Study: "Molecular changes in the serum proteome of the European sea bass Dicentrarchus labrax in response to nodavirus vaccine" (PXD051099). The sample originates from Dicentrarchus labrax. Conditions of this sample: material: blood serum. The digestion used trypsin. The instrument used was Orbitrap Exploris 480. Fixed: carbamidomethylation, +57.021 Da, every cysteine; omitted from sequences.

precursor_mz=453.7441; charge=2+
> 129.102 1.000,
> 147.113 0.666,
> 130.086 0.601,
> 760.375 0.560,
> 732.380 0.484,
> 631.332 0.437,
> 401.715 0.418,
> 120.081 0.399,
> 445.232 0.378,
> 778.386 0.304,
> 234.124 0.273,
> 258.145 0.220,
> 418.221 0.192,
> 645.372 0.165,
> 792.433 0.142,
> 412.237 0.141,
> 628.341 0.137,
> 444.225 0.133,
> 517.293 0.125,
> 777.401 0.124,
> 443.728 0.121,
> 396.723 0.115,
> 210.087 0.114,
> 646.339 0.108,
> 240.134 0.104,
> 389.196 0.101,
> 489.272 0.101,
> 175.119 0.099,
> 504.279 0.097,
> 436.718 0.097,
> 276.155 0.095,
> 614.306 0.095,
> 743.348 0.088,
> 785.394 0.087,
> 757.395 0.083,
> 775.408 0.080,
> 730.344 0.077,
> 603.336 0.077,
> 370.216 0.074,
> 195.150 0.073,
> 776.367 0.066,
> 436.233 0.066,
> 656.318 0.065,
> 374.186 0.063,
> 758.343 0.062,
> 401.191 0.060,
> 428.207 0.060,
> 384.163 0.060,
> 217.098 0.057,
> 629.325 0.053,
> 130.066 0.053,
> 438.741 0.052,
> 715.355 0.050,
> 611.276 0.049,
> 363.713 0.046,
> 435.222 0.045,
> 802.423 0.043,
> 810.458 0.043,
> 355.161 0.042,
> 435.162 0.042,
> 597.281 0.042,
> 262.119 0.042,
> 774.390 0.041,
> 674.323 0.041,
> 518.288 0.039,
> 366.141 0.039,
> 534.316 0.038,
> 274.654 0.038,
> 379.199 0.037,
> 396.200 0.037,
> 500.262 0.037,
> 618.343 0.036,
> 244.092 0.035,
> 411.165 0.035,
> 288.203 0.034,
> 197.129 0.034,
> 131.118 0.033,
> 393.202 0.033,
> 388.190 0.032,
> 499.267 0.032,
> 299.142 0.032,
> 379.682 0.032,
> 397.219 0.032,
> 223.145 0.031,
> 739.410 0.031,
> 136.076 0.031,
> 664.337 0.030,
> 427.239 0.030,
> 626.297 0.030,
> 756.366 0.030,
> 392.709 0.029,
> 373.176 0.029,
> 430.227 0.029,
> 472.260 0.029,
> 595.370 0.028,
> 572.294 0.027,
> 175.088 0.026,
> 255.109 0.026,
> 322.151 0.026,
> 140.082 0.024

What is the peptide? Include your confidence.
NFRVNEK
Probability correct: 0.99

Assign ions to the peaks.
m/z 129.10: y1-H2O
m/z 147.11: y1
m/z 130.09: y1-NH3
m/z 760.38: b6
m/z 732.38: a6
m/z 631.33: b5
m/z 120.08: imm(F)
m/z 445.23: p-NH3(2+)
m/z 234.12: a2
m/z 258.15: y2-H2O
m/z 418.22: b3
m/z 645.37: y5
m/z 792.43: y6
m/z 628.34: y5-NH3
m/z 517.29: b4
m/z 396.72: y6(2+)
m/z 489.27: y4
m/z 276.16: y2
m/z 614.31: b5-NH3
m/z 743.35: b6-NH3
m/z 775.41: y6-NH3
m/z 603.34: a5
m/z 401.19: b3-NH3
m/z 262.12: b2
m/z 500.26: b4-NH3
m/z 244.09: int NE
m/z 499.27: int RVNE
m/z 373.18: y3-NH3

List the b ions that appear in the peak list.
b2, b3, b4, b5 and b6.